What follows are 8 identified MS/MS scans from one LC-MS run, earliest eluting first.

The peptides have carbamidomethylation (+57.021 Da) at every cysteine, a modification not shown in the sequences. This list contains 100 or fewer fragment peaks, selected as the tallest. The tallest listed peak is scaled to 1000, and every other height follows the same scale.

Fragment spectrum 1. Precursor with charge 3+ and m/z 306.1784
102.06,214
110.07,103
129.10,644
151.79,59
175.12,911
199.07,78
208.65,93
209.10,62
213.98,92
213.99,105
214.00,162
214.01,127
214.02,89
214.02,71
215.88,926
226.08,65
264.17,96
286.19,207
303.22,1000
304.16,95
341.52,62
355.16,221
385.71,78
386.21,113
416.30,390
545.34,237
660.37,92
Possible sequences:
- KQDELKR, probability 0.90
- ENKELRK, probability 0.10
The evidence is split between these peptides.
Measured neutral mass: 915.513 Da
Assignments for the leading candidate: 303.22: y2, 175.12: y1, 416.30: y3, 545.34: y4, 355.16: b3-NH3, 102.06: imm. E, 286.19: y2-NH3, 386.21: y6-NH3++, 264.17: y4-H2O++, 208.65: y3++, 660.37: y5, 385.71: y6-H2O++

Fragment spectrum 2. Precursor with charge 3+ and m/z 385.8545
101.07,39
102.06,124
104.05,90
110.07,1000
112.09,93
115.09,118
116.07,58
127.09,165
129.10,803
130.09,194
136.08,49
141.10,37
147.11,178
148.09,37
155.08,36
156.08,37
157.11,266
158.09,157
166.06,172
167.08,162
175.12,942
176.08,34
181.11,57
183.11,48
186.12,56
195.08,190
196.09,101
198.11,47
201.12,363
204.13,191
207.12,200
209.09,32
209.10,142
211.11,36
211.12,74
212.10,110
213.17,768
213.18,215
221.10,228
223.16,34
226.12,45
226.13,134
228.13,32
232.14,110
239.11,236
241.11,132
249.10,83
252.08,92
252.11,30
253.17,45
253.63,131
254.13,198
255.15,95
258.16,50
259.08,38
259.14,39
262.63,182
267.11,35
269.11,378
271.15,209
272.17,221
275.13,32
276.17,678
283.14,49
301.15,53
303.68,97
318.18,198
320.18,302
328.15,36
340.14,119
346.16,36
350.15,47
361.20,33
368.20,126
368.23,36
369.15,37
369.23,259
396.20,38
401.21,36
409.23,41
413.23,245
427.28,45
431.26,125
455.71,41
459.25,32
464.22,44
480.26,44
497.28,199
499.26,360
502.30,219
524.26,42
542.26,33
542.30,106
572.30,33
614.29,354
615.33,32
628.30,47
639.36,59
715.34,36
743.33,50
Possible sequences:
- DLRNDEHTR, probability 0.99
Measured neutral mass: 1154.542 Da
Assignments: 110.07: imm. H, 175.12: y1, 276.17: y2, 201.12: a2, 499.26: b4, 614.29: b5, 157.11: y1-H2O, 413.23: y3, 207.12: y3++, 262.63: y4-H2O++, 158.09: y1-NH3, 102.06: imm. E, 112.09: imm. R-NH3, 258.16: y2-H2O, 743.33: b6, 198.11: y3-H2O++, 464.22: y7++, 524.26: y4-H2O, 455.71: y7-NH3++, 259.14: y2-NH3, 396.20: y3-NH3, 211.11: b2-H2O, 715.34: a6, 542.26: y4

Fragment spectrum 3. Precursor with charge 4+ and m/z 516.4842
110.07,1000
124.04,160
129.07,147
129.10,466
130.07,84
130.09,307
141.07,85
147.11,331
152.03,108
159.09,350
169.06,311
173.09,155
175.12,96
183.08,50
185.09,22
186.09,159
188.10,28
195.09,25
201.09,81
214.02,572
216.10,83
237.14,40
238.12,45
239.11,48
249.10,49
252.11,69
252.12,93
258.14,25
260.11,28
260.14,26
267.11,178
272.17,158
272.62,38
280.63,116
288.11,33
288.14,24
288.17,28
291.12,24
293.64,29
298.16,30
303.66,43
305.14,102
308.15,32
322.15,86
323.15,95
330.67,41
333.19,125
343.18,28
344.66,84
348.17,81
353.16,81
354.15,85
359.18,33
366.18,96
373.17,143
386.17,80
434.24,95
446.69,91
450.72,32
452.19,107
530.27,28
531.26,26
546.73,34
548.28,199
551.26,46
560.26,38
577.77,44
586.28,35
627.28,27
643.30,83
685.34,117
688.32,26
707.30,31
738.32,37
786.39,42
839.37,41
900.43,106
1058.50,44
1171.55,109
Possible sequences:
- PSHHTQAVEAADMDAPEEK, probability 0.90
Measured neutral mass: 2061.908 Da
Assignments: 110.07: imm. H, 129.10: y1-H2O, 147.11: y1, 130.09: y1-NH3, 280.63: b5++, 322.15: b3, 344.66: b6++, 1058.50: b10, 560.26: b5, 688.32: b6, 258.14: y2-H2O, 185.09: b2

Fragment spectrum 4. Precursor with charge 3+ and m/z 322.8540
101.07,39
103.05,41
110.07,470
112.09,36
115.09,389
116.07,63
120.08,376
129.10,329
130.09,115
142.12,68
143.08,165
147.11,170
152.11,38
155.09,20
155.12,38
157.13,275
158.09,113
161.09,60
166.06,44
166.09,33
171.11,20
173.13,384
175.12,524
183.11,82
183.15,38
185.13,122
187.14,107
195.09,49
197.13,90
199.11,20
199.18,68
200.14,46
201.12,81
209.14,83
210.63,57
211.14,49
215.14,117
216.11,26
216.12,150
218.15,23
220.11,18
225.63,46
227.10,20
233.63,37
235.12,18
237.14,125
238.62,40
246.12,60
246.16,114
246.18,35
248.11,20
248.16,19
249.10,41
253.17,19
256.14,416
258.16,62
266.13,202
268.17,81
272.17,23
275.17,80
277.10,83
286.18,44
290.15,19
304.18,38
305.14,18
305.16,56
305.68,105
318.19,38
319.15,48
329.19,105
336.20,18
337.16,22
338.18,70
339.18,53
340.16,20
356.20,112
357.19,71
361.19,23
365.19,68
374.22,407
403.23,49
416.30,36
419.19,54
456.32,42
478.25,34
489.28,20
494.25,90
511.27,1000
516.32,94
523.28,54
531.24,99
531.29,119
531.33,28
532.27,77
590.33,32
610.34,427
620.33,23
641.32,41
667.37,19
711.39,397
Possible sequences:
- AALTVHQAR, probability 0.99
Measured neutral mass: 965.540 Da
Assignments: 511.27: y4, 175.12: y1, 110.07: imm. H, 610.34: y5, 256.14: y4++, 374.22: y3, 711.39: y6, 115.09: a2, 173.13: internal TV-CO, 157.13: internal AL-CO, 266.13: internal HQ, 143.08: b2, 237.14: internal VH, 185.13: internal AL, 215.14: internal LT, 246.16: y2, 158.09: y1-NH3, 356.20: y6++, 187.14: internal LT-CO, 305.68: y5++, 494.25: y4-NH3, 197.13: internal LT-H2O, 209.14: internal VH-CO, 183.11: internal TV-H2O, 268.17: internal ALT-H2O, 201.12: internal TV, 357.19: y3-NH3, 338.18: internal TVH, 365.19: internal VHQ, 286.18: internal ALT, 101.07: imm. Q, 112.09: imm. R-NH3, 337.16: internal HQA

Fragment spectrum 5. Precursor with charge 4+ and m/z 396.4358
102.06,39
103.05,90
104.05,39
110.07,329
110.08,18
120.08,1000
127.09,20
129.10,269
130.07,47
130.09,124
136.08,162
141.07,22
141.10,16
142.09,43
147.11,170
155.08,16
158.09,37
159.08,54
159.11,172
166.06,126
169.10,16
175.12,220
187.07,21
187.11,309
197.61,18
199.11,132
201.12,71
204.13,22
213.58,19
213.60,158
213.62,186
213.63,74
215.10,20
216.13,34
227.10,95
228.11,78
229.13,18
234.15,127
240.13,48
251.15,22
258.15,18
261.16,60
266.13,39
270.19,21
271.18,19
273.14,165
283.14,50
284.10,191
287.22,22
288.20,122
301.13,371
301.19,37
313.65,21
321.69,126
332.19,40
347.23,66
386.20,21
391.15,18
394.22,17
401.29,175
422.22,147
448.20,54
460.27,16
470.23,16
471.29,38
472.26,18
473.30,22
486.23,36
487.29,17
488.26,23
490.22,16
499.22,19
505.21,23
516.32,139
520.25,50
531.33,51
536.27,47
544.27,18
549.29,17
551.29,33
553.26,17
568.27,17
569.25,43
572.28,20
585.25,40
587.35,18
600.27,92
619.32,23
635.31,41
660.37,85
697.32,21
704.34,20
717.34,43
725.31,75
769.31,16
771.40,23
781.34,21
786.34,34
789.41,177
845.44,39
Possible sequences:
- FYHPDKEDGM(+15.99)LSK, probability 0.90
Measured neutral mass: 1581.714 Da
Assignments: 120.08: imm. F, 110.07: imm. H, 129.10: y1-H2O, 147.11: y1, 136.08: imm. Y, 234.15: y2, 130.09: y1-NH3, 347.23: y3, 448.20: b3, 283.14: a2, 536.27: y10-CH4SO++, 585.25: internal PDKED, 102.06: imm. E, 104.05: imm. M, 216.13: y2-H2O, 551.29: y5, 568.27: y10++, 487.29: y5-CH4SO, 470.23: internal PDKE
Probably mixed in: AERENADIIR, charge 3, m/z 396.21; its peaks: 175.12: y1, 288.20: y2, 401.29: y3, 486.23: b4, 516.32: y4, 587.35: y5, 600.27: b5, 786.34: b7

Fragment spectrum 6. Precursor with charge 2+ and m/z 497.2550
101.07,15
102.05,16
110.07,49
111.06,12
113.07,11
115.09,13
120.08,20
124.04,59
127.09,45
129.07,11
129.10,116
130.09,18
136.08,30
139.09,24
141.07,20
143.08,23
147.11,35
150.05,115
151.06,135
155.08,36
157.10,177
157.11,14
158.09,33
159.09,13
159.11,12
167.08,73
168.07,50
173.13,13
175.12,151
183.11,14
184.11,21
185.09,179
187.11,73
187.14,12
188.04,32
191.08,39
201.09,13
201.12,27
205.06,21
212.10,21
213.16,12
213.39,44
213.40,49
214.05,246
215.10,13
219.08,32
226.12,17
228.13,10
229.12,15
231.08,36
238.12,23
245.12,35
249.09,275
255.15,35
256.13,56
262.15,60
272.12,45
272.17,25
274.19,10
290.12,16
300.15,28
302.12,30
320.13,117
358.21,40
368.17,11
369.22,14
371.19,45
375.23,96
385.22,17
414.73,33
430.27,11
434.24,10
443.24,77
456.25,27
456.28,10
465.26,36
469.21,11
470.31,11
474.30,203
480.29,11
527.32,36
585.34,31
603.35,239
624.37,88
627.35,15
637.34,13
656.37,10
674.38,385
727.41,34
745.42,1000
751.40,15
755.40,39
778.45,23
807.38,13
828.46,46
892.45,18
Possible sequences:
- TM(+15.99)AAEVLSR, probability 0.99
Measured neutral mass: 992.495 Da
Assignments: 745.42: y7, 674.38: y6, 249.09: b2, 603.35: y5, 474.30: y4, 185.09: b2-CH4SO, 175.12: y1, 320.13: b3, 375.23: y3, 262.15: y2, 256.13: b3-CH4SO, 828.46: y8-CH4SO, 371.19: internal AAEV, 272.12: internal AAE, 358.21: y3-NH3, 191.08: internal M(+15.99)A-CO, 465.26: p-CH4SO++, 231.08: b2-H2O, 245.12: y2-NH3, 727.41: y7-H2O, 158.09: y1-NH3, 219.08: internal M(+15.99)A, 585.34: y5-H2O, 302.12: b3-H2O, 300.15: internal AEV, 201.12: internal LS, 143.08: internal AA, 892.45: y8, 102.05: imm. E, 290.12: internal M(+15.99)AA, 229.12: internal EV, 183.11: internal LS-H2O, 157.11: y1-H2O, 201.09: internal AE, 173.13: internal LS-CO, 115.09: internal AA-CO, 213.16: internal VL, 656.37: y6-H2O

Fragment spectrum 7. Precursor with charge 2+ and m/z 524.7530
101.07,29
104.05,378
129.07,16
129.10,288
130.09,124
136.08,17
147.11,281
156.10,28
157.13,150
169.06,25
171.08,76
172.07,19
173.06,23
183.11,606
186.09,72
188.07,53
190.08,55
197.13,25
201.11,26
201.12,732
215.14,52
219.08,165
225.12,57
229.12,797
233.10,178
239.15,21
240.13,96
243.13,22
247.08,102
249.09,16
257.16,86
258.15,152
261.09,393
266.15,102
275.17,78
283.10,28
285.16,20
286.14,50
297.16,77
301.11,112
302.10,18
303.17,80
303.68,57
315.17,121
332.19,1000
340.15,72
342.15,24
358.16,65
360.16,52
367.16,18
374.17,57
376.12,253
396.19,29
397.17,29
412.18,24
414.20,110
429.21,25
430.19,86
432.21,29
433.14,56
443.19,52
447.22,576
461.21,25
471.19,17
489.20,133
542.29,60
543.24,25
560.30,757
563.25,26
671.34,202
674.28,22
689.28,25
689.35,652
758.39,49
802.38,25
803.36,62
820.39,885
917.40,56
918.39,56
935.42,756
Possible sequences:
- LDMEIDGQK, probability 0.99
Measured neutral mass: 1047.491 Da
Assignments: 332.19: y3, 820.39: y7, 229.12: b2, 560.30: y5, 935.42: y8, 201.12: a2, 689.35: y6, 447.22: y4, 261.09: internal ME, 104.05: imm. M, 129.10: y1-H2O, 147.11: y1, 376.12: internal DME, 671.34: y6-H2O, 233.10: internal ME-CO, 219.08: internal DM-CO, 258.15: y2-NH3, 489.20: b4, 130.09: y1-NH3, 315.17: y3-NH3, 301.11: internal DGQ, 414.20: internal IDGQ, 247.08: internal DM, 257.16: y2-H2O, 430.19: y4-NH3, 275.17: y2, 186.09: internal GQ, 340.15: internal EID-H2O, 358.16: internal EID, 803.36: y7-NH3, 542.29: y5-H2O, 374.17: internal MEI, 225.12: internal EI-H2O, 917.40: y8-H2O, 918.39: y8-NH3, 360.16: b3, 215.14: internal EI-CO, 286.14: internal IDG, 101.07: imm. Q, 429.21: y4-H2O, 802.38: y7-H2O, 461.21: a4, 342.15: b3-H2O, 173.06: internal DG, 243.13: internal EI, 471.19: b4-H2O

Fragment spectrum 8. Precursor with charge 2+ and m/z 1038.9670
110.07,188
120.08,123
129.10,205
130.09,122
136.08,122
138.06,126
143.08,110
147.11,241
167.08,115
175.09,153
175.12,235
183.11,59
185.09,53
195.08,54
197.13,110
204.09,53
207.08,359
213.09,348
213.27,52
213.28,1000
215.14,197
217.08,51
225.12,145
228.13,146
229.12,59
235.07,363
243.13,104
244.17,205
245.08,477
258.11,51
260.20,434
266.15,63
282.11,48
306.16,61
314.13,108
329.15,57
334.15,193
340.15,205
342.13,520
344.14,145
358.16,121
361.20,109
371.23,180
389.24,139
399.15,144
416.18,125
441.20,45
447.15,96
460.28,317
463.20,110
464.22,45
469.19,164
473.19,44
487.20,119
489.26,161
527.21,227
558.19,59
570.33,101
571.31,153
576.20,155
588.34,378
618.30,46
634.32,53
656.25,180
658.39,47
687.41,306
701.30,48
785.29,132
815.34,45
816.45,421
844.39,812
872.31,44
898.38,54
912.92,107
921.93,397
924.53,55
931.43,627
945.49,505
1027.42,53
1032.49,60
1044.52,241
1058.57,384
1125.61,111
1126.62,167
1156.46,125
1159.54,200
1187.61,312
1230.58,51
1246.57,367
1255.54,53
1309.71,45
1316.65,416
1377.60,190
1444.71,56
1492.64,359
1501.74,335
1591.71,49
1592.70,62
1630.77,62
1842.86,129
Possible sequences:
- M(+15.99)SPDEGQEELEEVQAELK, probability 0.99
Measured neutral mass: 2075.919 Da
Assignments: 342.13: internal PDE, 945.49: y8, 260.20: y2, 816.45: y7, 1316.65: y11, 921.93: y16++, 1058.57: y9, 588.34: y5, 235.07: b2, 207.08: a2, 1501.74: y13, 460.28: y4, 1187.61: y10, 687.41: y6, 147.11: y1, 527.21: internal PDEGQ, 340.15: internal EEV-H2O, 129.10: y1-H2O, 656.25: internal PDEGQE, 371.23: y3-H2O, 576.20: b5, 571.31: y5-NH3, 399.15: internal PDEG, 389.24: y3, 1842.86: y16, 130.09: y1-NH3, 358.16: internal EEV, 912.92: y16-H2O++, 570.33: y5-H2O, 447.15: b4, 1630.77: y14, 558.19: b5-H2O, 329.15: internal QAE, 1444.71: y12, 872.31: b8-H2O

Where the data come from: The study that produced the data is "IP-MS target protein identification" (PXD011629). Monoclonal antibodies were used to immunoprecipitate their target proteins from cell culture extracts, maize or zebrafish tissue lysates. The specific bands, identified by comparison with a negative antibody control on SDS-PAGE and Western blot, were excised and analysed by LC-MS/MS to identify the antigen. Recorded for this sample: material: SDS-PAGE gel band of immunoprecipitate; treatment: immunoprecipitation with monoclonal antibody; extract: antibody pull-down, in-gel digest. Digestion enzyme: trypsin. Note that fragmentation was by HCD.